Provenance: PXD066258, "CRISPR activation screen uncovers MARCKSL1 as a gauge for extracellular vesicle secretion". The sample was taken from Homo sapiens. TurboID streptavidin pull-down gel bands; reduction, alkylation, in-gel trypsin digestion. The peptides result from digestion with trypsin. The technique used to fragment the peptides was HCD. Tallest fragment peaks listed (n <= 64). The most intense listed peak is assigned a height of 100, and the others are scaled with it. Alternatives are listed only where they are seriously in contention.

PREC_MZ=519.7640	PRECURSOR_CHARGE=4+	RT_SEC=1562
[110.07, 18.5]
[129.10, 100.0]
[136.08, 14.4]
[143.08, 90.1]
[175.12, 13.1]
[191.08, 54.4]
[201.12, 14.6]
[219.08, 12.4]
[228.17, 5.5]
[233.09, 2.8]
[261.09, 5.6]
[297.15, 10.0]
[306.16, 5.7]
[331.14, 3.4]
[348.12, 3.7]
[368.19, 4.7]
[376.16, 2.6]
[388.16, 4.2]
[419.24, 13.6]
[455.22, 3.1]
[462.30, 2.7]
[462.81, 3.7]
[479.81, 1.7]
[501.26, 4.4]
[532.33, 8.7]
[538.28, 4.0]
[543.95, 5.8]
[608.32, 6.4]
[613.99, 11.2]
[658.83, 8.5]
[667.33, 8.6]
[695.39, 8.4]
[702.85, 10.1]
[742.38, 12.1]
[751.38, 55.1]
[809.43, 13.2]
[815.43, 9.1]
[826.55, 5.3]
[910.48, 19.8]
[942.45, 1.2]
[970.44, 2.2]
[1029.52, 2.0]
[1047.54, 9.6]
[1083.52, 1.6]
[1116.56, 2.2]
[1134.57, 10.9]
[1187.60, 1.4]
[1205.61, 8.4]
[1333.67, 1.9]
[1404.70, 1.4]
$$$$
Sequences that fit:
1. SMEVKPAQASHTNYLLMR | 99%
Molecular formula: C89H146N26O27S2; Theoretical neutral mass: 2075.0292 Da; Precursor mass error: -1.1 ppm; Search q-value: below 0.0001; Source protein: General transcription factor 3C polypeptide 1 (GTF3C1, Q12789); Taxon: Homo sapiens; Residues the ladder does not order: S1-M2
Fragment assignments: [(110.07, "imm(H)"), (136.08, "imm(Y)"), (175.12, "y1"), (191.08, "a2"), (219.08, "b2"), (228.17, "VK internal"), (233.09, "ME-CO internal"), (261.09, "ME internal"), (297.15, "PAQ internal"), (306.16, "y2"), (348.12, "b3"), (368.19, "PAQA internal"), (419.24, "y3"), (455.22, "PAQAS internal"), (501.26, "y13^3"), (532.33, "y4"), (543.95, "y14^3"), (658.83, "y11-NH3^2"), (667.33, "y11^2"), (695.39, "y5"), (702.85, "y12^2"), (742.38, "y13-H2O^2"), (751.38, "y13^2"), (809.43, "y6"), (815.43, "y14^2"), (910.48, "y7"), (1047.54, "y8"), (1116.56, "y9-H2O"), (1134.57, "y9"), (1187.60, "y10-H2O"), (1205.61, "y10"), (1333.67, "y11"), (1404.70, "y12")]